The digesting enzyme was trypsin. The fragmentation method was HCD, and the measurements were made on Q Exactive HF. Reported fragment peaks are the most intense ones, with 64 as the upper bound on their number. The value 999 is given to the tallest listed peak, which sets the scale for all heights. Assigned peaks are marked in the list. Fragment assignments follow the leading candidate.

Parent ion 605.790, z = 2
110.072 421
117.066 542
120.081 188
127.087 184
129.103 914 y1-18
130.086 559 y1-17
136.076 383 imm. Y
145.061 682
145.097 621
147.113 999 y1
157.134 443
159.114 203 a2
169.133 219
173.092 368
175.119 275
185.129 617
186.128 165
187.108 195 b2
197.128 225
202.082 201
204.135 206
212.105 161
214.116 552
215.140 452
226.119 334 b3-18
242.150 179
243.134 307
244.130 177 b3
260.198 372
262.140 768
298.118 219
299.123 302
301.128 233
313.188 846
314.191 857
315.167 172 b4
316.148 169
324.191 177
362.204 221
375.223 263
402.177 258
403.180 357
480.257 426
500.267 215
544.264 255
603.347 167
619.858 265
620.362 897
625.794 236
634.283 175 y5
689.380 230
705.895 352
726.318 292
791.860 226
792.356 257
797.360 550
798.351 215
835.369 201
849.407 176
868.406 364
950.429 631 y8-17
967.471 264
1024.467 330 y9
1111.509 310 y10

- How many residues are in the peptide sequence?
  The peptide has 11 residues.

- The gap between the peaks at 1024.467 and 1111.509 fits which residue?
  Measured gap 87.042 versus residue mass 87.032: a match to serine (S).

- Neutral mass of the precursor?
  Computed: 1209.565 Da. Method: (m/z − 1.00728) × 2.

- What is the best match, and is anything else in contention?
  VSGAVYWGDEK (confidence 0.98)

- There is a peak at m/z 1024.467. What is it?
  That peak, m/z 1024.467, is y9: the last 9 residues (GAVYWGDEK), charge 1+.

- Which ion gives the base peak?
  Identity of m/z 147.113: y1 - the last residue (K), charge 1+.